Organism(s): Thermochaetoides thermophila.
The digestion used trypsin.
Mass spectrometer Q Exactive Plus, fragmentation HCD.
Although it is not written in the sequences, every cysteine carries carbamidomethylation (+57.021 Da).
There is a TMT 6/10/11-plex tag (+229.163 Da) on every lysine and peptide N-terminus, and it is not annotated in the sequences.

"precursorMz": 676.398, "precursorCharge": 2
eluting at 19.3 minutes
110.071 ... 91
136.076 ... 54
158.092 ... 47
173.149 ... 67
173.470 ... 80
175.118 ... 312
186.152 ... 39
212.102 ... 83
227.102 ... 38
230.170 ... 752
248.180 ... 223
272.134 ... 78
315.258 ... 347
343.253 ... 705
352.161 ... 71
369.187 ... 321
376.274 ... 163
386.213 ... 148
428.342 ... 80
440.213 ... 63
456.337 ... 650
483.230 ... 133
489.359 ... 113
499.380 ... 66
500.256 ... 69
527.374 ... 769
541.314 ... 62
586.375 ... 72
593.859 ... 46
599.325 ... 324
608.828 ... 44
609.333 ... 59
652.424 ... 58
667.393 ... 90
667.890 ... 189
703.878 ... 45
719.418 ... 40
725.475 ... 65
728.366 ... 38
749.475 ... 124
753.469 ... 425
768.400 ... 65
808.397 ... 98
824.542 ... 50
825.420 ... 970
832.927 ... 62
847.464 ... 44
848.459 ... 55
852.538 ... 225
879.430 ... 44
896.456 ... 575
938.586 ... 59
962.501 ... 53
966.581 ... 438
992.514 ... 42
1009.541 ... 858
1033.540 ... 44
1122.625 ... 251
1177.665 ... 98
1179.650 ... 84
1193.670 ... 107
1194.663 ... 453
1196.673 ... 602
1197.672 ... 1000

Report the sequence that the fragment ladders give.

The precursor ion (m/z 676.398, charge 2+) has a neutral mass of 1350.781 Da.

y series (read from the C-terminus; start 19.018, water plus a proton):
y1 175.118: +156.100 = R
y3 386.213: +211.095 = a gap consistent with N + P
y4 500.256: +114.043 = N
y5 599.325: +99.069 = V
y6 728.366: +129.041 = E
y7 825.420: +97.054 = P
y8 896.456: +71.036 = A
y9 1009.541: +113.085 = L/I
Step from the last y ion to MH+: 342.25 = L/I with the terminal +229.16

b ladder (N-terminus first), start = proton (1.007):
b1 343.253: +342.246 = L/I with the terminal +229.16
b2 456.337: +113.084 = L/I
b3 527.374: +71.037 = A
b5 753.469: +226.095 = a gap consistent with E + P
b6 852.538: +99.069 = V
b7 966.581: +114.043 = N
b9 1177.665: +211.084 = a gap consistent with N + P
Last b ion to whole peptide (MH+, less water): 156.11 = R

Reading, N- to C-terminus: LLAPEVN(211.084 Da)R (unresolved stretches are given as masses). L is written for L/I.

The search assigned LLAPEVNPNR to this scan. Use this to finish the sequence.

The gap of 211.084 is PN, calculated 211.096.
The whole peptide comes to 1350.782 Da, against 1350.781 measured.

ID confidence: almost certain, 99%
Labelled peaks:
158.092 y(1)-NH3
175.118 y(1)
212.102 internal NP
227.102 internal PE
230.170 intact tag
272.134 y(2)-NH3
315.258 a(1)
343.253 b(1)
369.187 y(3)-NH3
386.213 y(3)
428.342 a(2)
440.213 internal PEVN
456.337 b(2)
483.230 y(4)-NH3
499.380 a(3)
500.256 y(4)
527.374 b(3)
599.325 y(5)
667.393 precursor-H2O 2+
667.890 precursor-NH3 2+
725.475 a(5)
728.366 y(6)
753.469 b(5)
808.397 y(7)-NH3
824.542 a(6)
825.420 y(7)
852.538 b(6)
879.430 y(8)-NH3
896.456 y(8)
938.586 a(7)
966.581 b(7)
992.514 y(9)-NH3
1009.541 y(9)
1177.665 b(9)